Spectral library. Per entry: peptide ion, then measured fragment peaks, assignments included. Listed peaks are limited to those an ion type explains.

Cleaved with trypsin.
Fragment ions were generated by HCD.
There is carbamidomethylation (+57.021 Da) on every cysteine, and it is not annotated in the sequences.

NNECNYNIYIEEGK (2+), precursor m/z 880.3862
[186.124,15] [y2-H2O], [187.108,6] [y2-NH3], [201.100,11] [a2], [204.135,74] [y2], [212.066,49] [b2-NH3], [226.082,7] [int. NE-H2O]
[229.094,95] [b2], [244.095,26] [int. NE], [249.159,7] [int. IY-CO], [259.093,6] [int. EE], [275.081,9] [int. CN], [277.155,7] [int. IY]
[278.115,11] [int. NY], [290.081,6] [int. EC], [315.169,37] [y3-H2O], [333.178,56] [y3], [340.121,9] [b3-H2O], [341.107,43] [b3-NH3]
[358.137,58] [b3], [372.175,6] [int. IEE], [386.112,10] [int. NEC-H2O], [391.198,20] [int. YNI], [404.126,9] [int. NEC], [406.195,8] [int. YIE]
[444.209,43] [y4-H2O], [462.222,86] [y4], [501.137,8] [b4-NH3], [518.168,9] [b4], [575.307,62] [y5], [615.181,8] [b5-NH3]
[738.369,100] [y6], [778.253,15] [b6-NH3], [795.281,11] [b6], [851.449,32] [y7], [965.499,57] [y8], [1005.383,16] [b8-NH3]
[1128.564,33] [y9], [1242.608,39] [y10], [1385.604,8] [y11-NH3], [1402.629,39] [y11], [1531.677,17] [y12]
Match confidence: 99%